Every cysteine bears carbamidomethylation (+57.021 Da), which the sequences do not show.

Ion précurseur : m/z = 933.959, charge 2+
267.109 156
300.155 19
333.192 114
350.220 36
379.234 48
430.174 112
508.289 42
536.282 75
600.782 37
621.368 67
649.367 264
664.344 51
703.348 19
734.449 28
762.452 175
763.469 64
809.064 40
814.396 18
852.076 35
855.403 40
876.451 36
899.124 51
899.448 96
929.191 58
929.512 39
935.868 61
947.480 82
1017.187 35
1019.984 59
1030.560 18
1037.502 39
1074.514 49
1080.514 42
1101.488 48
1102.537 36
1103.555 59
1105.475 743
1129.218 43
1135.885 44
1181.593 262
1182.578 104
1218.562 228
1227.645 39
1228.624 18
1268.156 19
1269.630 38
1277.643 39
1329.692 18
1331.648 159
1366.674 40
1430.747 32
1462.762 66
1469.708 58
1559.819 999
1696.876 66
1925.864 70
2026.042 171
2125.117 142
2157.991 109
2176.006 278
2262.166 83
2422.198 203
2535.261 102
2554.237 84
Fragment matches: y9 (1105.475), y10 (1218.562), y11 (1331.648), b3 (300.155), b5 (536.282), b6 (649.367), b7 (762.452), y10-H2O++ (600.782), b12-NH3++ (664.344), a5 (508.289), a6 (621.368), VHL internal (350.220)
Best hit: ALDVHLIPEVQEGCMR - 90%
Mods: only the fixed ones | Elemental formula: C79H131N23O25S2 | Calculated mass: 1865.9128 Da | Matched intensity: 29% | Bonds covered: 4 of 15 | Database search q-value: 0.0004 | Order not shown by the fragments: A1-D3, V4-H5, P8-R16

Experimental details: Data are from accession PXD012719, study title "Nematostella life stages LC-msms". Biological source: Nematostella vectensis. Protein digestion was performed with trypsin. The instrument used was Q Exactive. The software merged each recognised isotope cluster into one peak at charge 1.